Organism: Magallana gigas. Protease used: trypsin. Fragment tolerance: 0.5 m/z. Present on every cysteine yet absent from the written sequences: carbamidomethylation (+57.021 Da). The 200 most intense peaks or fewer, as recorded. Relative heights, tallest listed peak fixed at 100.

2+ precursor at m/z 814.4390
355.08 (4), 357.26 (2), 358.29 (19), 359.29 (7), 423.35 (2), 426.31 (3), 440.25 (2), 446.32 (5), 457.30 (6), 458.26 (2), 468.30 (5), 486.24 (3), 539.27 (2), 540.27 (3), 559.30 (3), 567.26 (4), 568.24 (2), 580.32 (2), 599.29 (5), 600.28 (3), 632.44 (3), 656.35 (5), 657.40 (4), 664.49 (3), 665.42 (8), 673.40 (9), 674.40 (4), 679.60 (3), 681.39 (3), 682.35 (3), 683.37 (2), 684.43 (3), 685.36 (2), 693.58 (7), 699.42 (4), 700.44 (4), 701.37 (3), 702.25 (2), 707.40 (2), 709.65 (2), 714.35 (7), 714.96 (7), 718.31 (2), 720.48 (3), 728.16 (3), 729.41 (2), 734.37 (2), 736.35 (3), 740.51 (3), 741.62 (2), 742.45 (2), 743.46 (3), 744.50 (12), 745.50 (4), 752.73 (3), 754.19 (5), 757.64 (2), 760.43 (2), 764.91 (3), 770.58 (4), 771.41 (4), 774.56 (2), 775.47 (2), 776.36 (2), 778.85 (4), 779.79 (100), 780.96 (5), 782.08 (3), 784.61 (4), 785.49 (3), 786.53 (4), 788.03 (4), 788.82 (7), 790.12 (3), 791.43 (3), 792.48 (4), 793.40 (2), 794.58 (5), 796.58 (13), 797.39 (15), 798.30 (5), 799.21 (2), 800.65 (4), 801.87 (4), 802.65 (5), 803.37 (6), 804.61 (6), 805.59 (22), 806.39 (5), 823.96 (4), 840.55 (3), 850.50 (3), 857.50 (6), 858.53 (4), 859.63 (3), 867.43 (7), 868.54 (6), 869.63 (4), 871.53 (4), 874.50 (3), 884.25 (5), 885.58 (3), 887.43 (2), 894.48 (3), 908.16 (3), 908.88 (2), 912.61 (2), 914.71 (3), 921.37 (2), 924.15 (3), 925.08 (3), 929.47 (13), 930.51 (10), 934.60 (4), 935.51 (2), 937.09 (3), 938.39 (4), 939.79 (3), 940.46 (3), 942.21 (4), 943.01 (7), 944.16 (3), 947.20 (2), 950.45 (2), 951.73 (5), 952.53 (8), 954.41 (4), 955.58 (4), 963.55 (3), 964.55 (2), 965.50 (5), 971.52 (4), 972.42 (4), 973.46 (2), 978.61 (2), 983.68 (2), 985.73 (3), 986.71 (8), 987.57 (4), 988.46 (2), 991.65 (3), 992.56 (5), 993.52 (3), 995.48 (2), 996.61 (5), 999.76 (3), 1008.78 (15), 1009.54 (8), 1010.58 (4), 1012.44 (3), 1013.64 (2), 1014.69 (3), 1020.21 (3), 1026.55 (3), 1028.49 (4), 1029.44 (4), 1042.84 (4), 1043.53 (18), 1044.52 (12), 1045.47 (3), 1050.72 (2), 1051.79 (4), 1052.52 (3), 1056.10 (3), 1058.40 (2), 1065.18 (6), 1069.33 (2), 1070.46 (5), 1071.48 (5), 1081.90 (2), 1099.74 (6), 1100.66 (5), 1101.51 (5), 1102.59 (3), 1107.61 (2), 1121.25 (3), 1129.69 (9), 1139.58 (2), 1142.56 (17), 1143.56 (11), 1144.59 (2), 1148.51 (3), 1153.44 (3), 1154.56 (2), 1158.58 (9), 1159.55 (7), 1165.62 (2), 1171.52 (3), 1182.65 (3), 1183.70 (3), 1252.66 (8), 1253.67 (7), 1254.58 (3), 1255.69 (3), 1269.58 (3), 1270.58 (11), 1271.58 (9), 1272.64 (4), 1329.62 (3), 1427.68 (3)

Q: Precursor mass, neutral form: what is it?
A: By the relation M = (m/z − 1.00728) × 2, M is 1626.863 Da.

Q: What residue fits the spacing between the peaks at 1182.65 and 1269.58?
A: The match is serine (S): gap 86.93, residue mass 87.03.

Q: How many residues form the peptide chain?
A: Number of residues: 15.

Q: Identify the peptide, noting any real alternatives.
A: IENLGDELANLSALR
Estimated probability: 0.98

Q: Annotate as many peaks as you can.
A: 357.26 b3, 446.32 y4, 559.30 y5, 673.40 y6, 674.40 y6 M+1, 744.50 y7, 745.50 y7 M+1, 805.59 p-H2O++, 857.50 y8, 858.53 y8 M+1, 986.71 y9, 987.57 y9 M+1, 1158.58 y11, 1159.55 y11 M+1, 1182.65 b11, 1269.58 b12

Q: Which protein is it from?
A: Gelsolin-like domain-containing protein (A0A8W8LSP6), residues 68 to 82 (not unique: other genes encoding it, 2).

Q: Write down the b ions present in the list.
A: b3, b11 and b12.